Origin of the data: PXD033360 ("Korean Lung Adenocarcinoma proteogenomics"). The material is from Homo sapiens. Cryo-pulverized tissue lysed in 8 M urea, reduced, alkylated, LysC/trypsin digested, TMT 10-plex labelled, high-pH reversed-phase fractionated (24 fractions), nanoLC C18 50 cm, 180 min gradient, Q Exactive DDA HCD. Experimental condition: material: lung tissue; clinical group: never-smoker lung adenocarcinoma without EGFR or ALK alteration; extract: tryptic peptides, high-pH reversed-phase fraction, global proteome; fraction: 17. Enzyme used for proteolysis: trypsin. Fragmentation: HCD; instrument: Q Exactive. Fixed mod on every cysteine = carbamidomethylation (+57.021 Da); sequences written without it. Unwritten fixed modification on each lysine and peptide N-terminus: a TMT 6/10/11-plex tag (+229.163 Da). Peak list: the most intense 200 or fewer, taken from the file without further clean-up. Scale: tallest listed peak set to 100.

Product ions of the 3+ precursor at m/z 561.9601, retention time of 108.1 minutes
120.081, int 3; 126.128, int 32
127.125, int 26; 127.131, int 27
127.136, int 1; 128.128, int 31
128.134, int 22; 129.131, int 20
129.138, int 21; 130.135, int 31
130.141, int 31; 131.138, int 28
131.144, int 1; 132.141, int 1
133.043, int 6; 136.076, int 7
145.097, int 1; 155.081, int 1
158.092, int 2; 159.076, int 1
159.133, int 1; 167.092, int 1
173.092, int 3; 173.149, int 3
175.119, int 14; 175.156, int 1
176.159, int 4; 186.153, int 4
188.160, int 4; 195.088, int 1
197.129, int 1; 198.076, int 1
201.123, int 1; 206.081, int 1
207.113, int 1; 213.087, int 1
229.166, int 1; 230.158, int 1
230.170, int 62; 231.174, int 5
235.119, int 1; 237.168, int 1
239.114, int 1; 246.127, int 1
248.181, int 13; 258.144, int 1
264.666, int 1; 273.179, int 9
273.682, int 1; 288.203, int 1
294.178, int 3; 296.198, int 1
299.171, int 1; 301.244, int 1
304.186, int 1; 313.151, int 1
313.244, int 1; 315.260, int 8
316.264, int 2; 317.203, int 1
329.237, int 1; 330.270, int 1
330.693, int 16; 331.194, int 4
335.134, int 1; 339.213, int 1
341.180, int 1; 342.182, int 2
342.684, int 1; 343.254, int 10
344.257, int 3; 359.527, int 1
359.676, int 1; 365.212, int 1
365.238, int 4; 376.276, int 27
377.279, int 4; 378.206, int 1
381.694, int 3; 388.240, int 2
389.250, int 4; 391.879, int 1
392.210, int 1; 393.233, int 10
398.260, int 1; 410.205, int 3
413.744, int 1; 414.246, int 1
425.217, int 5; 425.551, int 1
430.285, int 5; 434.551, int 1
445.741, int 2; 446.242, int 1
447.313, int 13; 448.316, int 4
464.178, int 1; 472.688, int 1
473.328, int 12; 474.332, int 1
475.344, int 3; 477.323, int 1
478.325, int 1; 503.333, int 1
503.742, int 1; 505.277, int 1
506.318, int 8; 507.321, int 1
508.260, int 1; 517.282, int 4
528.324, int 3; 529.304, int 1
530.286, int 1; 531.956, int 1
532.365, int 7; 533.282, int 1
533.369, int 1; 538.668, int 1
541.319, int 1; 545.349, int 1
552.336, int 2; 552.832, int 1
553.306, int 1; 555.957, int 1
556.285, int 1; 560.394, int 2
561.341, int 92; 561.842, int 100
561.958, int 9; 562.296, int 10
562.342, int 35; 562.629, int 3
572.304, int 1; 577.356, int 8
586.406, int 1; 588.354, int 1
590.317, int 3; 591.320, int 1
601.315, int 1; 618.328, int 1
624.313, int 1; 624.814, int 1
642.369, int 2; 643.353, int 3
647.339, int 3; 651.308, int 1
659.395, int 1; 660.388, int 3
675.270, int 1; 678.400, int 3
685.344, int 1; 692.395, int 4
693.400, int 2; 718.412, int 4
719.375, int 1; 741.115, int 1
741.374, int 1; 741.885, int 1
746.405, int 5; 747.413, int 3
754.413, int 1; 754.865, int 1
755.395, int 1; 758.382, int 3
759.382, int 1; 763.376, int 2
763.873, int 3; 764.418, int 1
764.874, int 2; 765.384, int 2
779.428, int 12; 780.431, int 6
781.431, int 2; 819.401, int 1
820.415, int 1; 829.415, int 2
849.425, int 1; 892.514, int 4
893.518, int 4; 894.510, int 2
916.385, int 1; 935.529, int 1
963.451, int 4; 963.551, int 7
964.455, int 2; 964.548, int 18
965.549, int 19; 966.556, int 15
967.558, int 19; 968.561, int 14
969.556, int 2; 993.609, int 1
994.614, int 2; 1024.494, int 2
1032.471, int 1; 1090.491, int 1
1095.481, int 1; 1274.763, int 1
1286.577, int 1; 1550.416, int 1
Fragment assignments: 126.128 -> reporter ion, 127.125 -> reporter ion, 127.131 -> reporter ion, 127.136 -> reporter ion, 128.128 -> reporter ion, 128.134 -> reporter ion, 129.131 -> reporter ion, 129.138 -> reporter ion, 130.135 -> reporter ion, 130.141 -> reporter ion, 131.138 -> reporter ion, 131.144 -> reporter ion, 132.141 -> reporter ion M+1, 133.043 -> Imm-C(cam), 136.076 -> Imm-Y, 158.092 -> y1-NH3, 175.119 -> y1, 230.170 -> tag ion, 231.174 -> tag ion M+1, 264.666 -> y4-NH3^2, 273.179 -> y4^2, 273.682 -> y4^2 M+1, 288.203 -> y2, 330.693 -> y5^2, 331.194 -> y5^2 M+1, 365.238 -> a1, 389.250 -> y3, 393.233 -> b1, 478.325 -> a2, 503.742 -> y8^2, 506.318 -> b2, 507.321 -> b2 M+1, 528.324 -> y4-NH3, 545.349 -> y4, 555.957 -> precursor-H2O^3, 561.958 -> precursor^3, 562.296 -> precursor^3 M+1, 562.629 -> precursor^3 M+2, 577.356 -> b3, 642.369 -> y5-H2O, 643.353 -> y5-NH3, 678.400 -> b4, 758.382 -> y6-NH3, 759.382 -> y6-NH3 M+1, 820.415 -> b5-H2O, 829.415 -> y7-NH3, 1024.494 -> b7, 1090.491 -> y9-NH3
Sequence: YLATCADDRTIR
Match probability: 0.99
Modifications: only the fixed ones
Calculated monoisotopic mass: 1682.8613 Da
Precursor error: -1.7 ppm
Matched intensity: 43%
Backbone bonds with an ion: 9 of 11
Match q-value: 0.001
Protein match: Transducin beta-like protein 2 (TBL2, Q9Y4P3)
Measured neutral mass: 1682.858 Da